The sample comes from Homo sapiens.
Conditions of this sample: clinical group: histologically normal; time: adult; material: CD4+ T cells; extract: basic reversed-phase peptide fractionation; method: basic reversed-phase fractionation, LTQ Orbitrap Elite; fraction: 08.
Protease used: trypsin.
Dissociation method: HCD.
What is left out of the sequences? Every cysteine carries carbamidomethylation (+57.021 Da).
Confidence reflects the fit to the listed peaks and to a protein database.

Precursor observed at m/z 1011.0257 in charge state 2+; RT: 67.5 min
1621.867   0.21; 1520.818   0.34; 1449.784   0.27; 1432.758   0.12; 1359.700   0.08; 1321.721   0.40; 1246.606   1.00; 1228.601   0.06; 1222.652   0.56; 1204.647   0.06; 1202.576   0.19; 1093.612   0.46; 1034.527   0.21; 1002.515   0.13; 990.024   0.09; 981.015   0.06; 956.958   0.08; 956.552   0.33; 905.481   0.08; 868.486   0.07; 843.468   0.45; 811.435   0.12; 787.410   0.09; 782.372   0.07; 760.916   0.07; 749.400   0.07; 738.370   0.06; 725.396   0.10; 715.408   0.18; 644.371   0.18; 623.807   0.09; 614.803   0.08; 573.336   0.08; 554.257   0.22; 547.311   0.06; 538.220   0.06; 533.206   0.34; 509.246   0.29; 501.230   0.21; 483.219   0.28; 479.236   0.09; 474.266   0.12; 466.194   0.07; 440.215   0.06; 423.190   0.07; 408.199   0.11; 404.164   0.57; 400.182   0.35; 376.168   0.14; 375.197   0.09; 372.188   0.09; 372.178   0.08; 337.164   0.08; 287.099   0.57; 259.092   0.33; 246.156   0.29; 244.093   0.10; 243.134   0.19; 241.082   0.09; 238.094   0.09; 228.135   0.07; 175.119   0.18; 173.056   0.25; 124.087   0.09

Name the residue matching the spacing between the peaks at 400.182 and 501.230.
The residue mass of threonine (T) is 101.048, which matches the gap of 101.048.

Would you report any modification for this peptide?
Yes. The peptide carries the following: carbamylation on the N-terminus.

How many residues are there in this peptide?
18 amino acid residues.

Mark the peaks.
  173.056 b1
  175.119 y1
  228.135 internal-NL
  246.156 y2
  287.099 b2
  372.188 a3
  375.197 y3
  400.182 b3
  474.266 y4
  483.219 b4-H2O
  501.230 b4
  547.311 y10++
  554.257 b5-H2O
  573.336 y5
  644.371 y6
  715.408 y7
  725.396 y13++
  760.916 y14++
  782.372 b7-NH3
  811.435 y15++
  843.468 y8
  956.552 y9
  1002.515 precursor-NH3++
  1093.612 y10
  1204.647 y11-H2O
  1222.652 y11
  1321.721 y12
  1432.758 y13-NH3
  1449.784 y13
  1520.818 y14
  1621.867 y15

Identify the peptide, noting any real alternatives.
[Carbamyl]-ENLTAQVEHLQAAVVEAR
Probability correct: 99%

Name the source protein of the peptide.
Centrosome-associated protein CEP250 (CEP250, Q9BV73), residues 1351 to 1368.

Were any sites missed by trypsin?
None.